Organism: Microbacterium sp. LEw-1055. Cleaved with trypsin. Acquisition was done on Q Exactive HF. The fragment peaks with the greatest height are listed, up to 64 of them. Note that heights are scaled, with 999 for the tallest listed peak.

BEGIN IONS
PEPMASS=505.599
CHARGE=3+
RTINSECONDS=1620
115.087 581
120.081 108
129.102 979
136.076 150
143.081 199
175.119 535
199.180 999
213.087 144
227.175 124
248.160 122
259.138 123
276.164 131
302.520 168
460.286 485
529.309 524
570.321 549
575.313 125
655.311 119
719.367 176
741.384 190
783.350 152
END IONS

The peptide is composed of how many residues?
Length: 15 residues.

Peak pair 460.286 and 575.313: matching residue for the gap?
The two peaks differ by 115.027; this matches aspartate (D), residue mass 115.027.

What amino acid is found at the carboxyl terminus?
R = arginine.

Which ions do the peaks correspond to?
mz,ion
115.087,a_2
143.081,b_2
175.119,y_1
259.138,y_2-17
276.164,y_2
460.286,y_4
570.321,b_6
575.313,y_5
719.367,y_7

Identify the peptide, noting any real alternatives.
* AAIKDAPEGSDAITR (confidence 0.99)